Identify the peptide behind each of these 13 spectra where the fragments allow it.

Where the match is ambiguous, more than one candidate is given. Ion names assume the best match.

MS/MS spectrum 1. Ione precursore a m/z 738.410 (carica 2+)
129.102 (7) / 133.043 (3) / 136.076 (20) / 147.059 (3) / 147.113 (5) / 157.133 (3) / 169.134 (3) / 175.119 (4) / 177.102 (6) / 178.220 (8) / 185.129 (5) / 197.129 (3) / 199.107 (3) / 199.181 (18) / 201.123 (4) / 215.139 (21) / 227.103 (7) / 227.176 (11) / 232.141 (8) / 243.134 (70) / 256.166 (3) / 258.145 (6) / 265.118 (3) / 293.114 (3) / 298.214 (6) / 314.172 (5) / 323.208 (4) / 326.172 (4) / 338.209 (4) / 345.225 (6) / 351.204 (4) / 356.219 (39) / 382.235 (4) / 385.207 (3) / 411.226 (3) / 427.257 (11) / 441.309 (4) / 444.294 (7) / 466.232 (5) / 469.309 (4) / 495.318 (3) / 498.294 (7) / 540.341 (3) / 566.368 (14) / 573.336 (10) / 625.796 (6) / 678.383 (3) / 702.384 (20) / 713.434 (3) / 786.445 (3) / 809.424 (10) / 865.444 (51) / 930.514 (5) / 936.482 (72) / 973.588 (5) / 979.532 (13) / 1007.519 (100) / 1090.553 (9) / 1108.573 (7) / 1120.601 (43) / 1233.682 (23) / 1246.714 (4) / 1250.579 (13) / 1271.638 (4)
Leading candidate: no confident match
Measured neutral mass: 1474.805 Da

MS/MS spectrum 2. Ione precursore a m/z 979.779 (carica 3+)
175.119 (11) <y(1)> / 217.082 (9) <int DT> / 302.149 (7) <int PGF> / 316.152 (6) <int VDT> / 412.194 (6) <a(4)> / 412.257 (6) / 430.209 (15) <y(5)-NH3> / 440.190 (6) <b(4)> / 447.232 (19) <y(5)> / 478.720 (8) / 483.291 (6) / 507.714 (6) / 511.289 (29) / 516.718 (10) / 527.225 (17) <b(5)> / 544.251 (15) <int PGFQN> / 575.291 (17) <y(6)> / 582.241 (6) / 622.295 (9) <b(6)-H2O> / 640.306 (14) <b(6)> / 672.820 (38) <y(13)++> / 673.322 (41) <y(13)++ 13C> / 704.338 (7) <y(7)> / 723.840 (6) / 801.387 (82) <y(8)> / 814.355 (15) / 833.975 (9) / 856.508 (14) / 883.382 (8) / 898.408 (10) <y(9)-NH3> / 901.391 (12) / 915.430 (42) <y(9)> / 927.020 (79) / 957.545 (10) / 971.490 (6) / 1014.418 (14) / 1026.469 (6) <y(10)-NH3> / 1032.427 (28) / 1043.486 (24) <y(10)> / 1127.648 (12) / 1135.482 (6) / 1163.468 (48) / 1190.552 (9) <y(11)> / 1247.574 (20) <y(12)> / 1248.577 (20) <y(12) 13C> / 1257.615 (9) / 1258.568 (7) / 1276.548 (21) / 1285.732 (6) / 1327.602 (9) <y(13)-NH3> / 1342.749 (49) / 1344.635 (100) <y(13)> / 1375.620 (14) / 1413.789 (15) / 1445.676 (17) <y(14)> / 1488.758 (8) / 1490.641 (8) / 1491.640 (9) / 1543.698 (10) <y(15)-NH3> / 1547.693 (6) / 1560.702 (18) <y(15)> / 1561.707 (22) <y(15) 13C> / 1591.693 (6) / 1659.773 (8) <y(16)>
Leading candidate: SSQHSLC(cam)SM(ox)MIVDTPGFQNPEQGGSAR (0.50); or SSQHSLC(cam)SMM(ox)IVDTPGFQNPEQGGSAR (0.40)
From protein: Unconventional myosin-XVIIIa (MYO18A, Q92614); Position in protein: 777-803; Species: Homo sapiens; Measured neutral mass: 2936.315 Da

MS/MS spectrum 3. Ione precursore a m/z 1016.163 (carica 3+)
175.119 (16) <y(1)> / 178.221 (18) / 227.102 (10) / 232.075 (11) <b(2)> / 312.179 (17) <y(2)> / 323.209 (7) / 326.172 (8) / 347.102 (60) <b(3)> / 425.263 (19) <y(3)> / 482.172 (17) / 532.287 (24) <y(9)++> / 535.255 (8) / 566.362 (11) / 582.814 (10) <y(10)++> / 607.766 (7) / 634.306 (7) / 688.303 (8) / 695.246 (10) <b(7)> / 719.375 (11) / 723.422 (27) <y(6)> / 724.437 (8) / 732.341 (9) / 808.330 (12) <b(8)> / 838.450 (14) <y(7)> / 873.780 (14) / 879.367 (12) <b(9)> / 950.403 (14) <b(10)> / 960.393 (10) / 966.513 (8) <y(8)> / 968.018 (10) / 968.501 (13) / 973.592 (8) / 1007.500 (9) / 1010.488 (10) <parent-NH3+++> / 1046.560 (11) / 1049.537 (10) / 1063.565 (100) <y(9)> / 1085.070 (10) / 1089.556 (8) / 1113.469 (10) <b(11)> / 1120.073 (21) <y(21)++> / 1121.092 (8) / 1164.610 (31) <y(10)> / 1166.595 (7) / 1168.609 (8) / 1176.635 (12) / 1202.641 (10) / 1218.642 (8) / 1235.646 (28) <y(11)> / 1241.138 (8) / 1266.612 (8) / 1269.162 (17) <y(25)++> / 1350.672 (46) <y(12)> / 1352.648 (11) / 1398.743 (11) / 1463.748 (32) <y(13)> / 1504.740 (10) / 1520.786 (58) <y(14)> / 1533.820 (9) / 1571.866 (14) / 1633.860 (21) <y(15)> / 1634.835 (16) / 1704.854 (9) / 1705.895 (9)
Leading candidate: C(pam)GDYGGALAAYTQALGLDATPQDQAVLHR (0.75); or something else (0.25)
Measured neutral mass: 3045.467 Da

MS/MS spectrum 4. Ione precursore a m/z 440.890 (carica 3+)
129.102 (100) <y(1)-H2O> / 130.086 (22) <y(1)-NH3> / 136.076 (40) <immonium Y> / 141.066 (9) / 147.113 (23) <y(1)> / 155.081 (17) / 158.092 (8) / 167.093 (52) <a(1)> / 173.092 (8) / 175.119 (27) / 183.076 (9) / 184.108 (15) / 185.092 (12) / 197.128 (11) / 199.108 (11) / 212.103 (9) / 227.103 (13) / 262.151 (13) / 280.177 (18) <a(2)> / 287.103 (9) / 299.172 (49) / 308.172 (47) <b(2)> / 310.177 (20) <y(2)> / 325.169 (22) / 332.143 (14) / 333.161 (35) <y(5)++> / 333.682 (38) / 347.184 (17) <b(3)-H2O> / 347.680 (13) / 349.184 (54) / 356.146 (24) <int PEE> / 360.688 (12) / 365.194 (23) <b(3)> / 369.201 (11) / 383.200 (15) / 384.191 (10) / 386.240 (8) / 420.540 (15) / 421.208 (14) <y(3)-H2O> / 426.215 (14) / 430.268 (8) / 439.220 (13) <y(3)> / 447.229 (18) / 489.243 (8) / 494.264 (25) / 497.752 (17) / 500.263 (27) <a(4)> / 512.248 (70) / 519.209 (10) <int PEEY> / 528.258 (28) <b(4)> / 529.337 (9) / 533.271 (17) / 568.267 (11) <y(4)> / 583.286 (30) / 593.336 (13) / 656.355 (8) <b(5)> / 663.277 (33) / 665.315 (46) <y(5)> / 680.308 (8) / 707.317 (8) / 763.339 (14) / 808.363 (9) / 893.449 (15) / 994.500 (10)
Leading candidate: H(cam)LGYKPEEYK (0.50); or (cam)-HLGYKPEEYK (0.25); or something else (0.25)
Measured neutral mass: 1319.648 Da

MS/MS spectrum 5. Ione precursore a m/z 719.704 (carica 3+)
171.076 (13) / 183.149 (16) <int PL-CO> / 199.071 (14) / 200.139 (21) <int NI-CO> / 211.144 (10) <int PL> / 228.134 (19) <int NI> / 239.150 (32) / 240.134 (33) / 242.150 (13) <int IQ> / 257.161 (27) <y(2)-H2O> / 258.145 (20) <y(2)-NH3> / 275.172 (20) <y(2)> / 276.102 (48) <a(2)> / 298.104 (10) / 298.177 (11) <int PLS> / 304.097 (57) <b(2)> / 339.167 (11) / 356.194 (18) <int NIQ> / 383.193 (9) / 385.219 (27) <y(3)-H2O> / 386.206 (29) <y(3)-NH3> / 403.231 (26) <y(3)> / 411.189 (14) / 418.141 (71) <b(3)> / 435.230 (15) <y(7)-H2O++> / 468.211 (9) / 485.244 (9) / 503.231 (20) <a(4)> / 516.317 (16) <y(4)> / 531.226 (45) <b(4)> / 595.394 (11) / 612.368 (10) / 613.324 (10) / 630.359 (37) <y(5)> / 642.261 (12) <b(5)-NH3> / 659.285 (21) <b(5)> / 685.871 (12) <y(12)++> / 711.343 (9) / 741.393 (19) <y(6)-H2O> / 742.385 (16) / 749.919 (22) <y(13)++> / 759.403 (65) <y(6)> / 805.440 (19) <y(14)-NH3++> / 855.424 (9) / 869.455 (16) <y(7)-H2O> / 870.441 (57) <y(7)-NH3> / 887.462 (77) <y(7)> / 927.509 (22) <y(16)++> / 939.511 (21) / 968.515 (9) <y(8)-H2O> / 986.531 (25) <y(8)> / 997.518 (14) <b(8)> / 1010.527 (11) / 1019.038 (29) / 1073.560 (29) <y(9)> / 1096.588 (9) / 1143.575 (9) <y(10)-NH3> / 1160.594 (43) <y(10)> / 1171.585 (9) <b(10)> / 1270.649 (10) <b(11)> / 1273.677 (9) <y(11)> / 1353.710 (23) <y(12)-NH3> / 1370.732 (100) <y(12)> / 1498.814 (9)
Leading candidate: C(pam)ENIQKPLSSVQENIQQK (0.75); or something else (0.25)
Measured neutral mass: 2156.090 Da

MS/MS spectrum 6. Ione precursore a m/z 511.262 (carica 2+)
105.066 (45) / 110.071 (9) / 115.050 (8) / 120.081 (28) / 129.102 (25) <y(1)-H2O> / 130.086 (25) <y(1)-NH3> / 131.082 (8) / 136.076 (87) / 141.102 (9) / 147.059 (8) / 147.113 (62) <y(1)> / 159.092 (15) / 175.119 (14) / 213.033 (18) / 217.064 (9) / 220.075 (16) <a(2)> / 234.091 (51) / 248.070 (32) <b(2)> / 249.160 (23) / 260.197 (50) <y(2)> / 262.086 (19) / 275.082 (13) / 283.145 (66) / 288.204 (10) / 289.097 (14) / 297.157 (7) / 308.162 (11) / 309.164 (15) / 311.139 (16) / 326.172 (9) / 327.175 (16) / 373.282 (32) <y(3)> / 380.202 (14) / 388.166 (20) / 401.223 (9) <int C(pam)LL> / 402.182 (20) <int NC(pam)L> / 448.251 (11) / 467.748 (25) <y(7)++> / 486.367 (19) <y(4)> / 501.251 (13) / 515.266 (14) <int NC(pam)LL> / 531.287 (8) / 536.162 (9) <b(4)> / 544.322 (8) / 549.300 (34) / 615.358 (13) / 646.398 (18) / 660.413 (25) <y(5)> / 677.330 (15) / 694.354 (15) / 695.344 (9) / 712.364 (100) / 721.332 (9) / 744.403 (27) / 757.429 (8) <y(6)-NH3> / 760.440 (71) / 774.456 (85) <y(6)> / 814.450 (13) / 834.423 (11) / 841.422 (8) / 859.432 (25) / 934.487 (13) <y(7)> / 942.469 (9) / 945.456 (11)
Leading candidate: SC(cam)NC(pam)LLLK (0.90)
Modifications: carbamidomethylation on C2 and propionamide on C4; From protein: Alpha-enolase (ENO1, P06733); Position in protein: 336-343; Species: Homo sapiens; Measured neutral mass: 1020.509 Da

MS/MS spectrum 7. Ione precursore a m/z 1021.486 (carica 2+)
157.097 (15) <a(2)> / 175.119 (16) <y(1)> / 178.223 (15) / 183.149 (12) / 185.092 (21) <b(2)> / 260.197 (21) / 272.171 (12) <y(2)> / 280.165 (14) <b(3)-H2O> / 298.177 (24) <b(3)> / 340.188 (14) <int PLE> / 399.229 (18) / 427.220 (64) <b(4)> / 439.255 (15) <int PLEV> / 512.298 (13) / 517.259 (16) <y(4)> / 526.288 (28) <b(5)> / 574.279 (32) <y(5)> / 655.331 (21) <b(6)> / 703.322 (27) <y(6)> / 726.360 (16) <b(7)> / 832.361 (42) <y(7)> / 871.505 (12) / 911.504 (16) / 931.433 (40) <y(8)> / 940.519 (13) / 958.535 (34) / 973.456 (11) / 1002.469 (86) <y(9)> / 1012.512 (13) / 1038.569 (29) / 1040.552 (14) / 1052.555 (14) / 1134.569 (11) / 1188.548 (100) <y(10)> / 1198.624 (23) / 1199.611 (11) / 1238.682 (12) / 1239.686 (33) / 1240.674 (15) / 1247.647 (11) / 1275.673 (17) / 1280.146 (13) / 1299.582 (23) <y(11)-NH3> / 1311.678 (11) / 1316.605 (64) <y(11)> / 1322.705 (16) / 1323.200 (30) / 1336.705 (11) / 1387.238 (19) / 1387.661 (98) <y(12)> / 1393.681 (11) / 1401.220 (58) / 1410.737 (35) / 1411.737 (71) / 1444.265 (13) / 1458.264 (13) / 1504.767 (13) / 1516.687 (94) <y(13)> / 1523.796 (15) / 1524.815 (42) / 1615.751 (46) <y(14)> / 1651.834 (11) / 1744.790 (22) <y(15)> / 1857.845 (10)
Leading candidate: SPLEVEAQWAVEEGAC(pam)PR (0.75); or something else (0.25)
Measured neutral mass: 2040.957 Da

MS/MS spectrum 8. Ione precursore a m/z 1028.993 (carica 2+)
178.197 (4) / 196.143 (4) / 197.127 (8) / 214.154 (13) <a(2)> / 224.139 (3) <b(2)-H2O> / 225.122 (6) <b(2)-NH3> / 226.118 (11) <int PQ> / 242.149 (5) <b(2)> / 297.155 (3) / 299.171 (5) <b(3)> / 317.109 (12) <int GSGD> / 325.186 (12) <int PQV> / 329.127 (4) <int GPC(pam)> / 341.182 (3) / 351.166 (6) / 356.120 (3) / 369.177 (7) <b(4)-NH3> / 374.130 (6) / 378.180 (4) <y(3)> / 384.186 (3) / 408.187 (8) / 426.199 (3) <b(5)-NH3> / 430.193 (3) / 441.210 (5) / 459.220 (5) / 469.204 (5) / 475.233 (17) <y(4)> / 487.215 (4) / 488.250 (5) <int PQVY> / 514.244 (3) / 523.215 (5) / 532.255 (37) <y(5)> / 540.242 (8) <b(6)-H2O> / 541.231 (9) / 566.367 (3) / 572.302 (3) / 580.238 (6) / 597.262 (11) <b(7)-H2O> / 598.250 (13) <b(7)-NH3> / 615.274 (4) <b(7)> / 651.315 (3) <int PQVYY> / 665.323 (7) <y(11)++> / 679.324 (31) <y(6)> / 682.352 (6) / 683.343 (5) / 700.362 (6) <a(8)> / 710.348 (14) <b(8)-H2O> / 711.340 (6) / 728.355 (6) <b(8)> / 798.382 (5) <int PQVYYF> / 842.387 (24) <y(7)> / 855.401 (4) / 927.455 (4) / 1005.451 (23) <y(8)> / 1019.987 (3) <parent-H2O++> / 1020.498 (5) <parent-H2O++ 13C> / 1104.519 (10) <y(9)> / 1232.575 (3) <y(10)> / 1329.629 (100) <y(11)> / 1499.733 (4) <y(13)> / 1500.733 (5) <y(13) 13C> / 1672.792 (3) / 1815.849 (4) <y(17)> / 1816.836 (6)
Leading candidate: QLGSGDGIPQVYYFGPC(pam)GK (0.75); or something else (0.25)
Measured neutral mass: 2055.971 Da

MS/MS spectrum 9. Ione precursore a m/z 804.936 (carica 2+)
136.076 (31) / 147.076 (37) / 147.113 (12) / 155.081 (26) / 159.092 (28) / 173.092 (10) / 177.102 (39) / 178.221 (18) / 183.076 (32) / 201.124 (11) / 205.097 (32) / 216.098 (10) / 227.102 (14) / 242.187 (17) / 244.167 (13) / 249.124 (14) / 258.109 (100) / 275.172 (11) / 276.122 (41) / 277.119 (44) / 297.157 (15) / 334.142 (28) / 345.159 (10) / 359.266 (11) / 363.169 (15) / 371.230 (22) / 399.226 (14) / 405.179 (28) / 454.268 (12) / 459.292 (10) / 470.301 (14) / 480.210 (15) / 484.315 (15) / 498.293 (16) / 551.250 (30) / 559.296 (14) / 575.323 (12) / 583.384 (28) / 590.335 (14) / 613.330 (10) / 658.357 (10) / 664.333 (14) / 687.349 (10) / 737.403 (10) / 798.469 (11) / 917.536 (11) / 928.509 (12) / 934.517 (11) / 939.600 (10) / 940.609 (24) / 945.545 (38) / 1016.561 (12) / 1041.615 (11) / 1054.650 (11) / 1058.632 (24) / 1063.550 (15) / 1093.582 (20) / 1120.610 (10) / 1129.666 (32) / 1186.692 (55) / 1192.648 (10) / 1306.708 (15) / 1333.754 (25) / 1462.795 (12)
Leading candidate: no peptide assigned
Measured neutral mass: 1607.857 Da

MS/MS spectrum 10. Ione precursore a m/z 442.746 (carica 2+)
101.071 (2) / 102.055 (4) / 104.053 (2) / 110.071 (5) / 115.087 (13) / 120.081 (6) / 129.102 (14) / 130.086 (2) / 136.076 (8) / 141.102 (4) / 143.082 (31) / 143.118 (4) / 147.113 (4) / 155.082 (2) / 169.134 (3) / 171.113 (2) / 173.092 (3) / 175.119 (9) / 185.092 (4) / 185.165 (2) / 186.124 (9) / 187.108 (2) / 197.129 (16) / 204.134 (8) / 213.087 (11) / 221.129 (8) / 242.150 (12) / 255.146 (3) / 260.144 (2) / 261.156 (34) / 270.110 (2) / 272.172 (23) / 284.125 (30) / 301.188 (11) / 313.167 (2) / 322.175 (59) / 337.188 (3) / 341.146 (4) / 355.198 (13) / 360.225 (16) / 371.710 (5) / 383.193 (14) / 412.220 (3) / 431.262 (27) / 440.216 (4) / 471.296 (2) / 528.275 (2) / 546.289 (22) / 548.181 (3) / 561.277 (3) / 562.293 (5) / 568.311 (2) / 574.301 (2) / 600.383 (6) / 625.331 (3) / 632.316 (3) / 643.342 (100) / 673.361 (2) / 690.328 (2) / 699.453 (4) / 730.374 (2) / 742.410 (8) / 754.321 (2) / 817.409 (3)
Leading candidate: not identified
Measured neutral mass: 883.477 Da

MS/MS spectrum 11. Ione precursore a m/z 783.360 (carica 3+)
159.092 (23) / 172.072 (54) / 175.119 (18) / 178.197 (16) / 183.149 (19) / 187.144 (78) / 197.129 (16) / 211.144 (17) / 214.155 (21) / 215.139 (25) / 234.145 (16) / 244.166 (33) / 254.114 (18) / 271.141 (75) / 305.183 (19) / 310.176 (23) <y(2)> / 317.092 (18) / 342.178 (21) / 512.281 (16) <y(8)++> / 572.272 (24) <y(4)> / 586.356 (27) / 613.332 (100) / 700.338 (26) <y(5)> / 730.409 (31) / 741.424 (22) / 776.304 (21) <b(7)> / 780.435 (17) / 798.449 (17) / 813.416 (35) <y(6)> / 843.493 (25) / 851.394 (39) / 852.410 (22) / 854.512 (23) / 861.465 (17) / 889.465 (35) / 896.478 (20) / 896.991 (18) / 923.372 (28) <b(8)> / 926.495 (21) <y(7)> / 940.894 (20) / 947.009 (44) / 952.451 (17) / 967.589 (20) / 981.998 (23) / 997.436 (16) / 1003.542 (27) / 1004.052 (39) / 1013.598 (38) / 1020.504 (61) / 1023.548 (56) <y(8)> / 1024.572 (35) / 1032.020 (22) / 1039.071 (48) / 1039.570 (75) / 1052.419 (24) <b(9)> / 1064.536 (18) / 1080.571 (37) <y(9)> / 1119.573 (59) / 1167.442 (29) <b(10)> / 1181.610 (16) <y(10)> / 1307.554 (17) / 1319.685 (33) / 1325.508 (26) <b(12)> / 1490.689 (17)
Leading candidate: GRDDC(pam)GTFEDTGPLLQFDYK (0.35); or something else (0.65)
Measured neutral mass: 2347.058 Da

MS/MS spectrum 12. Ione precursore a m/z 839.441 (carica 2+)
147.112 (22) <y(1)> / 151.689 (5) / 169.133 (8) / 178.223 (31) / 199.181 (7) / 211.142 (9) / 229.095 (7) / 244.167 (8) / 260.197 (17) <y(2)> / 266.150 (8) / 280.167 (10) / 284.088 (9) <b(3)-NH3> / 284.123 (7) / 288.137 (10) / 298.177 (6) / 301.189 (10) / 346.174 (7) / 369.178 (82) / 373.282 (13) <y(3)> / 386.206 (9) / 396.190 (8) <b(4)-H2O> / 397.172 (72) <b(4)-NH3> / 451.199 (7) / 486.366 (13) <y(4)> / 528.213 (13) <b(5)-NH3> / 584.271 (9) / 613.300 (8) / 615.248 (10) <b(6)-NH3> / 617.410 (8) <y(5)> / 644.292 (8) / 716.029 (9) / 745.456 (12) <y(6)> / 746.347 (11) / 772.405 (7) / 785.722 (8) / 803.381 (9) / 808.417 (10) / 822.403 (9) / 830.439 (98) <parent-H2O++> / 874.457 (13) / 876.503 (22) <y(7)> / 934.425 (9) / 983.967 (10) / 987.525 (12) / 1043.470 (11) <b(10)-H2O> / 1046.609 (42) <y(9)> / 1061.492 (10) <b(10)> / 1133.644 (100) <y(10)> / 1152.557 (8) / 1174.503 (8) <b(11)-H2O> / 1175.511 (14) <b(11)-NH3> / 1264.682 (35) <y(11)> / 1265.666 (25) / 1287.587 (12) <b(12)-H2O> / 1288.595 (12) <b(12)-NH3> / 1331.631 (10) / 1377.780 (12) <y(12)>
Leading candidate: QN(deam)GLMSGLMQMLLLK (0.90)
Modifications: deamidation on N2; From protein: TraB domain-containing protein (TRABD, Q9H4I3); Position in protein: 140-154; Species: Homo sapiens; Measured neutral mass: 1676.867 Da

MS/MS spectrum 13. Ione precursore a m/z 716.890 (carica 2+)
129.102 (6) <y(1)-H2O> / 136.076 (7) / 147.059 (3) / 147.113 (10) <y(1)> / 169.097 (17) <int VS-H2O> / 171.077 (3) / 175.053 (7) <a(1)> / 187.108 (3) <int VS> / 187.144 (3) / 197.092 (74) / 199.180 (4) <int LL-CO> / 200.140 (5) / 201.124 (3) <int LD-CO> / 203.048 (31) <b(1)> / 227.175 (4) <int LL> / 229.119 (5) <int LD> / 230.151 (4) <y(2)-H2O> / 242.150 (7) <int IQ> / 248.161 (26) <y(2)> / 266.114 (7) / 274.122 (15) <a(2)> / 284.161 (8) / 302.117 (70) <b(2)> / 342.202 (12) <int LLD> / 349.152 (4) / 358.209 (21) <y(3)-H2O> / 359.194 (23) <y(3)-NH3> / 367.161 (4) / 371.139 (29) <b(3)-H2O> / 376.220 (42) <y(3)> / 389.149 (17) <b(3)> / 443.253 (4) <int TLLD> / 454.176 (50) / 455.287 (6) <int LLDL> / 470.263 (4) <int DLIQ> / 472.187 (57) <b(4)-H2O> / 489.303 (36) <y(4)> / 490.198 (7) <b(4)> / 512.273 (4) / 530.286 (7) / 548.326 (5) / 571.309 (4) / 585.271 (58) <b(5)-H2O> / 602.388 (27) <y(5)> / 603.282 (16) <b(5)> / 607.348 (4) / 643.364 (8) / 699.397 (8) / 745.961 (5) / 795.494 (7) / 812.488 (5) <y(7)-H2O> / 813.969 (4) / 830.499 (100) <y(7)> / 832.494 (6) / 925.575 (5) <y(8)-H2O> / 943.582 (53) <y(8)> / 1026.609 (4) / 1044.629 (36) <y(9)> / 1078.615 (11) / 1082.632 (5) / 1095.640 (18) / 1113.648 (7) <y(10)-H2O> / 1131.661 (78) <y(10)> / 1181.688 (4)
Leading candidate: (ac)-C(cam)VSTLLDLIQTK (0.90)
Modifications: acetylation on the N-terminus and carbamidomethylation on C1; Measured neutral mass: 1431.765 Da

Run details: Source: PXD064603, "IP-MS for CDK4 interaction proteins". Sample: Homo sapiens. Flag immunoprecipitation-mass spectrometry was used to find proteins that interact with CDK4, seeking deubiquitinases that control CDK4 stability. HEK-293T cells were transfected with Flag-tagged CDK4 or an empty Flag vector and the anti-Flag pull-downs were compared. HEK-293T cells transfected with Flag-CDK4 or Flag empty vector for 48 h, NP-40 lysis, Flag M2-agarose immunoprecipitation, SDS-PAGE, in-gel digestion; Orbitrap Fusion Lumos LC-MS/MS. Conditions of this sample: strain: HEK-293T; material: cells; genotype: Flag-CDK4 overexpression; treatment: anti-Flag immunoprecipitation; time: 48 h after transfection; extract: Flag M2-agarose pull-down, SDS-PAGE. The proteins were cleaved with trypsin. Fragmentation was carried out by HCD, with Orbitrap Fusion Lumos as the instrument.